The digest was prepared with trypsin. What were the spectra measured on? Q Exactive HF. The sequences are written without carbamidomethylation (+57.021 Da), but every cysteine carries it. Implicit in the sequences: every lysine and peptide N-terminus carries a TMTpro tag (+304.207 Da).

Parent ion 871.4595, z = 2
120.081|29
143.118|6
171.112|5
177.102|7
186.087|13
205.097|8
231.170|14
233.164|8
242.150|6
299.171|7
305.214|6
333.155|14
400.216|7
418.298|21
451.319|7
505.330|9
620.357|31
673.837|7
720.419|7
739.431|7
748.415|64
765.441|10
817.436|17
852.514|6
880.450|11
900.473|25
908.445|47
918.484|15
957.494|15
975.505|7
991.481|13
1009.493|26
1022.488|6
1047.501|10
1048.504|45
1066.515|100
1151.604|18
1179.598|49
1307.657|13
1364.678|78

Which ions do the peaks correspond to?
y2+ +LV = 231.170, b1+ +L = 418.298, b2+ +S = 505.330, b3+ +D = 620.357, b4+ +Q = 748.415, b5+ +C = 908.445, b6+ +T = 1009.493, b7+ +G = 1066.515, b8+ +L = 1179.598, b9+ +Q = 1307.657, b10+ +G = 1364.678, b6-H2O+ = 991.481, b7-H2O+ = 1048.504, a4+ = 720.419, a5+ = 880.450, a8+ = 1151.604, int. GL-CO = 143.118, int. GL = 171.112, int. GF-CO = 177.102, int. QG = 186.087, int. GF = 205.097, int. LQ = 242.150, int. GLQ = 299.171, int. QGF = 333.155, int. TGLQ = 400.216, Imm-F = 120.081, cleaved tag = 305.214

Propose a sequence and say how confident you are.
#1 LSDQCTGLQGFLV (very strong)

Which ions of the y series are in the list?
y2.